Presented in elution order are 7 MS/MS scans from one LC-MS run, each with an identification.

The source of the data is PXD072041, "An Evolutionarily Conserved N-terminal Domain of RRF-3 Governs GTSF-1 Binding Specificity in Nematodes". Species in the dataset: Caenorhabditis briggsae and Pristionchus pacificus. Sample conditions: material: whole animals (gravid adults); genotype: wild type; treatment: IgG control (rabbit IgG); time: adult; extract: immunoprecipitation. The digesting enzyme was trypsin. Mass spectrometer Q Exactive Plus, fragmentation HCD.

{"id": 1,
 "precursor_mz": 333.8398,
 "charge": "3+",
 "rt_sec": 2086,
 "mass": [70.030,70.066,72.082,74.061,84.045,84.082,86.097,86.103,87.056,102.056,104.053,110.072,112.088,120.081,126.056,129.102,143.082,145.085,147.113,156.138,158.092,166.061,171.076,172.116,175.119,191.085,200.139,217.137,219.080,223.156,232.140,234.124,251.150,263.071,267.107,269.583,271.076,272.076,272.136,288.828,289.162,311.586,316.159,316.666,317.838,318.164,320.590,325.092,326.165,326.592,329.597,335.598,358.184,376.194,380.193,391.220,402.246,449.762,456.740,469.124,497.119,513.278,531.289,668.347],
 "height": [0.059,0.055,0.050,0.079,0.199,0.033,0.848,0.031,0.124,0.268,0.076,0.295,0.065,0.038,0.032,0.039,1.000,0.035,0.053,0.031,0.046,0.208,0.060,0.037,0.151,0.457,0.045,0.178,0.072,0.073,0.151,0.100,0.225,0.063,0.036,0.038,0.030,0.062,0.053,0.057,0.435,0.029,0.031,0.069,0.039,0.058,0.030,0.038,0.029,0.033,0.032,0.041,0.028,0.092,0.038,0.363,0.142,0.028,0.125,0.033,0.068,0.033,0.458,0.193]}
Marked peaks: imm E-H2O at 84.045; imm L/I at 86.097; imm N at 87.056; imm E at 102.056; imm M at 104.053; imm H at 110.072; imm R-NH3 at 112.088; y2^2+ at 145.085; y1-NH3 at 158.092; y1 at 175.119; a2 at 191.085; b2 at 219.080; int(IH-CO) at 223.156; int(IH) at 251.150; int(HE) at 267.107; y2-NH3 at 272.136; y2 at 289.162; y5-NH3^2+ at 326.165; int(IHE) at 380.193; y6^2+ at 391.220; y3 at 402.246; y7^2+ at 456.740; y4-H2O at 513.278; y4 at 531.289; y5 at 668.347
Possible peptides:
1. SMIHELNR	99%
Modified residues: none
Mass error: +0.8 ppm
Measured neutral mass: 998.498 Da

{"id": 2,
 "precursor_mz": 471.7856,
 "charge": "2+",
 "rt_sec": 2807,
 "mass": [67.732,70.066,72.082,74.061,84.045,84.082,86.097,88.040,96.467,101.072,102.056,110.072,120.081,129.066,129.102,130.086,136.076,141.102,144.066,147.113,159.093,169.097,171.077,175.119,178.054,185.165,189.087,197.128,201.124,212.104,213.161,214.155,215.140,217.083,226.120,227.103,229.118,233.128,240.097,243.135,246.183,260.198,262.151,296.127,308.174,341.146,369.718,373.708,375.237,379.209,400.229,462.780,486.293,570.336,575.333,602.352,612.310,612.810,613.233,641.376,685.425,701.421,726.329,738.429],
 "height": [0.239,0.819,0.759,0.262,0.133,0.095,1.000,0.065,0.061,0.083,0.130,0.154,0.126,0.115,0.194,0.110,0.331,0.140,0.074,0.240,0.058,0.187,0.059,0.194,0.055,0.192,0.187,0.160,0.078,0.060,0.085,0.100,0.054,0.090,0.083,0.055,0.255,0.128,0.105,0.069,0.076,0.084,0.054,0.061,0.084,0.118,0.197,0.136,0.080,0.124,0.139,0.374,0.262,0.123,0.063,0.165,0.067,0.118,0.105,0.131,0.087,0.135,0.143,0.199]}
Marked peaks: imm V at 72.082; imm E-H2O at 84.045; imm K-NH3 at 84.082; imm L/I at 86.097; a1 at 101.072; imm E at 102.056; y1-H2O at 129.102; y1-NH3 at 130.086; y1 at 147.113; a2 at 214.155; y2 at 246.183; precursor-H2O^2+ at 462.780; y5 at 602.352; y6 at 701.421
Possible peptides:
1. QLVEQVVK	95%
Modified residues: none
Mass error: +2.2 ppm
Measured neutral mass: 941.557 Da

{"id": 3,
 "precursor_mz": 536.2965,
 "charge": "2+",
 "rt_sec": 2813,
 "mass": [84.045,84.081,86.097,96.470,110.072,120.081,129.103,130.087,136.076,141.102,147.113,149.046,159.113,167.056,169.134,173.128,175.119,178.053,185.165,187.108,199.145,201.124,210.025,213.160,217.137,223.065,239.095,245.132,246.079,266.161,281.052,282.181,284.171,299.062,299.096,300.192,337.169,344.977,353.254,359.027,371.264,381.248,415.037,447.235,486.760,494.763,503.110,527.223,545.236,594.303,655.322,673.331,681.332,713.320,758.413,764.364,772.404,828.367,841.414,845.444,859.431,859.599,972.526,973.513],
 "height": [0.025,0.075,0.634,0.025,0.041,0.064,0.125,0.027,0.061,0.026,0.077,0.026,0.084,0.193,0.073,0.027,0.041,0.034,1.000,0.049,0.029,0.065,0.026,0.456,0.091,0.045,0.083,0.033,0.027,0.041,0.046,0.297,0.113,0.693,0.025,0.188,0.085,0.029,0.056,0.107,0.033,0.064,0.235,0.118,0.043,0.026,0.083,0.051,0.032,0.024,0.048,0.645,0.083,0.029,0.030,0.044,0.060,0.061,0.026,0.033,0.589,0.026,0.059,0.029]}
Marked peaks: imm E-H2O at 84.045; imm K-NH3 at 84.081; imm L/I at 86.097; imm H at 110.072; y1-H2O at 129.103; y1-NH3 at 130.087; imm Y at 136.076; y1 at 147.113; int(SV-CO) at 159.113; int(LS-CO) at 173.128; a2 at 185.165; int(SV) at 187.108; int(LS) at 201.124; b2 at 213.160; y2-H2O at 266.161; b3-H2O at 282.181; y2 at 284.171; b3 at 300.192; y5^2+ at 337.169; b4-H2O at 381.248; y3 at 447.235; y8^2+ at 486.760; int(PEYH) at 527.223; y5-H2O at 655.322; y5 at 673.331; y6 at 772.404; y7-H2O at 841.414; y7 at 859.431
Possible peptides:
1. VLSVPEYHK	99%
Modified residues: none
Mass error: +2.2 ppm
Measured neutral mass: 1070.578 Da

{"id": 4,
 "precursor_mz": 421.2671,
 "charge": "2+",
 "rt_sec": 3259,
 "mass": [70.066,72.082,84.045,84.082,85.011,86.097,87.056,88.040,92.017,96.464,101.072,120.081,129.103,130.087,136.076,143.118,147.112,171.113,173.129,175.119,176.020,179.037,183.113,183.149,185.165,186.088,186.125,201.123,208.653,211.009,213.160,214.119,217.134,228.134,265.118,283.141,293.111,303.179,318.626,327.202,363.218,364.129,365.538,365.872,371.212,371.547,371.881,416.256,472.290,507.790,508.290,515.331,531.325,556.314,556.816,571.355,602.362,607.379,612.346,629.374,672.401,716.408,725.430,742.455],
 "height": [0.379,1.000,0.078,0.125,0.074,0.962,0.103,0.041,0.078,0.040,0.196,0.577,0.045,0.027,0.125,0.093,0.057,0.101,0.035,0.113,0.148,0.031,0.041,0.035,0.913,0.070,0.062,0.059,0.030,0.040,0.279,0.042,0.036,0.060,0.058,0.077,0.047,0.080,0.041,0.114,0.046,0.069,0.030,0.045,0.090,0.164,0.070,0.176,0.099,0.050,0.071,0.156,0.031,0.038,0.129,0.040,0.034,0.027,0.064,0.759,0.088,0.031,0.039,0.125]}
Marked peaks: imm V at 72.082; imm Q-NH3 at 84.045; imm L/I at 86.097; imm N at 87.056; imm Q at 101.072; y1 at 175.119; a2 at 185.165; int(NV-CO) at 186.125; b2 at 213.160; int(NV) at 214.119; int(LN) at 228.134; y2 at 303.179; b3 at 327.202; y6-NH3^2+ at 363.218; y4 at 515.331; y5-NH3 at 612.346; y5 at 629.374; y6-NH3 at 725.430; y6 at 742.455
Possible peptides:
1. VLNVLQR	99%
Modified residues: none
Mass error: +1.8 ppm
Measured neutral mass: 840.520 Da

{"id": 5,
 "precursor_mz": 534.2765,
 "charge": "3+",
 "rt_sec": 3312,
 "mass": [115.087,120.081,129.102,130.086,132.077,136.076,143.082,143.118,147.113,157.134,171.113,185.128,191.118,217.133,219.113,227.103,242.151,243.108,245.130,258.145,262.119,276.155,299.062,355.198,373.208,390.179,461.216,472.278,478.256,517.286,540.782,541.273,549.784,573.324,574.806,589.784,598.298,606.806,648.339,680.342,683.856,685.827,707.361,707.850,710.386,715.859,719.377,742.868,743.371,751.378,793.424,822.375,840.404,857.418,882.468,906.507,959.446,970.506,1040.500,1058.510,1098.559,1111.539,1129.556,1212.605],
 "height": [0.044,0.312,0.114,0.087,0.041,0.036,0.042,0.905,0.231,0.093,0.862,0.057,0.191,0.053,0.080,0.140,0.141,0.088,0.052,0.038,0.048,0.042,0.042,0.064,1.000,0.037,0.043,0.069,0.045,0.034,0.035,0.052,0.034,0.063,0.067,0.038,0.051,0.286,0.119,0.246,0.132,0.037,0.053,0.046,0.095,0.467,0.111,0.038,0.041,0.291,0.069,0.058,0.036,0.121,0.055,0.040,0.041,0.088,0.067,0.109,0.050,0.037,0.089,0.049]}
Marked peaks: int(AA-CO) at 115.087; imm F at 120.081; y1-H2O at 129.102; y1-NH3 at 130.086; int(AA) at 143.082; a2 at 143.118; y1 at 147.113; b2 at 171.113; int(AF-CO) at 191.118; int(AF) at 219.113; int(PE) at 227.103; b3 at 242.151; int(NQ) at 243.108; y2-H2O at 258.145; int(FN) at 262.119; y2 at 276.155; y3-H2O at 355.198; y3 at 373.208; int(FNQ) at 390.179; int(AFNQ) at 461.216; y4 at 472.278; y9-H2O^2+ at 540.782; y9-NH3^2+ at 541.273; y9^2+ at 549.784; y5 at 573.324; y10-CH4SO^2+ at 574.806; y10-NH3^2+ at 598.298; y10^2+ at 606.806; y11-CH4SO^2+ at 648.339; y11^2+ at 680.342; y12-CH4SO^2+ at 683.856; y6 at 710.386; y12^2+ at 715.859; y13-CH4SO^2+ at 719.377; y13-NH3^2+ at 742.868; y13-NH3^2+ iso1 at 743.371; y13^2+ at 751.378; y7-CH4SO at 793.424; y7 at 857.418; y8-CH4SO at 906.507; y8 at 970.506; y9 at 1098.559; b10-H2O at 1111.539; b10 at 1129.556; y10 at 1212.605
Possible peptides:
1. VAAFNQIM[Oxidation]HTVPEK	99%
Modified residues: oxidation on M8
Mass error: -0.2 ppm
Measured neutral mass: 1599.808 Da

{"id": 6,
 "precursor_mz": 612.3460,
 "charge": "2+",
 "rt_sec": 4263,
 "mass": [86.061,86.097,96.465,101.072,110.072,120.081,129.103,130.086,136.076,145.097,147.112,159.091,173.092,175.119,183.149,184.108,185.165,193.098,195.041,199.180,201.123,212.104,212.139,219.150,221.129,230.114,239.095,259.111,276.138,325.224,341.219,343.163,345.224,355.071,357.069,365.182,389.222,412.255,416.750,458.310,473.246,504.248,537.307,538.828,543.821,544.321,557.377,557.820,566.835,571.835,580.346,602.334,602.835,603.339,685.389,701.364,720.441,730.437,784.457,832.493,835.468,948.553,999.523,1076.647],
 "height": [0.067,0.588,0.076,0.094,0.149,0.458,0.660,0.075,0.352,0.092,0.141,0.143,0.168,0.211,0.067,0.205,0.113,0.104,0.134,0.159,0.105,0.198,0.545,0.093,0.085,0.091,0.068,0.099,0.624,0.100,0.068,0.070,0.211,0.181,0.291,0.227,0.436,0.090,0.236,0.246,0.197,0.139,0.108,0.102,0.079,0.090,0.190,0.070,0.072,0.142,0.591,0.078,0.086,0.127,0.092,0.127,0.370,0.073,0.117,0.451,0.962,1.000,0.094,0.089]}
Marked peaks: imm L/I at 86.097; imm Y at 136.076; y1 at 175.119; b2-CH4SO at 212.139; b2-NH3 at 259.111; b2 at 276.138; b3-CH4SO at 325.224; y3 at 345.224; b3 at 389.222; y4 at 458.310; b4 at 504.248; y9^2+ at 538.828; y5 at 557.377; precursor-CH4SO^2+ at 580.346; precursor-H2O^2+ at 603.339; y6 at 720.441; y7 at 835.468; y8 at 948.553; y9 at 1076.647
Possible peptides:
1. M[Oxidation]KLDYVLGLR	99%
Modified residues: oxidation on M1
Mass error: +2.5 ppm
Measured neutral mass: 1222.677 Da

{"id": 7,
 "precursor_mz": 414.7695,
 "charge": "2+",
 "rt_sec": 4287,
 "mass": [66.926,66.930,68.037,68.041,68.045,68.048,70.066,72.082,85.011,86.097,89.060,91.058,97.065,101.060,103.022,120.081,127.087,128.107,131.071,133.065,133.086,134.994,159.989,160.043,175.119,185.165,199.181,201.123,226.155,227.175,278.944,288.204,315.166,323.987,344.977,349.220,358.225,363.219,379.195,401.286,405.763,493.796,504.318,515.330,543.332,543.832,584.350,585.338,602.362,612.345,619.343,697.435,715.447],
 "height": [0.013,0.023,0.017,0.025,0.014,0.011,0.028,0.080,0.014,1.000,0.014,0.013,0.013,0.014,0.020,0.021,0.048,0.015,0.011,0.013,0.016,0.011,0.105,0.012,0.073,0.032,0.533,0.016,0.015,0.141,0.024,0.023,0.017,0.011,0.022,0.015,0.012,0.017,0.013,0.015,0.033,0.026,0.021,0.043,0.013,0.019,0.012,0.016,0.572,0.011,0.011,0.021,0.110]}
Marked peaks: imm L/I at 86.097; y1 at 175.119; a2 at 199.181; int(LS) at 201.123; b2 at 227.175; y2 at 288.204; int(LSN) at 315.166; y6-H2O^2+ at 349.220; y6^2+ at 358.225; y3 at 401.286; precursor-H2O^2+ at 405.763; y4 at 515.330; y5-H2O at 584.350; y5-NH3 at 585.338; y5 at 602.362; y6-H2O at 697.435; y6 at 715.447
Possible peptides:
1. LLSNLLR	90%
2. LISNLLR	10%
Modified residues: none
Mass error: +1.9 ppm
Measured neutral mass: 827.524 Da